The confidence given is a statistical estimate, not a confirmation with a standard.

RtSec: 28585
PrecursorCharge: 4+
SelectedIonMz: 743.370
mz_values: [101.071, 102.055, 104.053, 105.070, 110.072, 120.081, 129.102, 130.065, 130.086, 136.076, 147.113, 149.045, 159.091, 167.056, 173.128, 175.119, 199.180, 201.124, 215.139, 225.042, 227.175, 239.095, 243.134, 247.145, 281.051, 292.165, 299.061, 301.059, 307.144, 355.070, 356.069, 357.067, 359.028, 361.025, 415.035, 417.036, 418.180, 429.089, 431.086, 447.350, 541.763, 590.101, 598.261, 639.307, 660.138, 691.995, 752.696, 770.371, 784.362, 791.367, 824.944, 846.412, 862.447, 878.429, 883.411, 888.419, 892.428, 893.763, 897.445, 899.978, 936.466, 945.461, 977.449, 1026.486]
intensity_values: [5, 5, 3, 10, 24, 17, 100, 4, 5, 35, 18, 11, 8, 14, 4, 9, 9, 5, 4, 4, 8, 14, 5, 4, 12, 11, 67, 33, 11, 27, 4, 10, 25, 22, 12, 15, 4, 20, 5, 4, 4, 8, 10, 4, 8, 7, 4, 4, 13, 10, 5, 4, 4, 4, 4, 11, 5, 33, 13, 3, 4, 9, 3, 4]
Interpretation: YKGSVEFRNGQLVVDNHEISVYQC(+57.02)K selected as M+1 [75%]; or YKGSVEFRN(+0.98)GQLVVDNHEISVYQC(+57.02)K [15%]
Species: Homo sapiens
Precursor neutral mass: 2969.451 Da (M+1 peak)
Fragment annotation (top candidate):
101.071 imm. Q
102.055 imm. E
110.072 imm. H
120.081 imm. F
129.102 y1-H2O+
130.086 y1-NH3+
136.076 imm. Y
147.113 y1+
292.165 b2+
307.144 y2+
418.180 y3-NH3+
598.261 y4+
639.307 y10++
784.362 y6+
897.445 y7+
936.466 y16-NH3++
1026.486 y8+

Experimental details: The sample was obtained from Homo sapiens. Digestion protease: trypsin. Fragmented by HCD.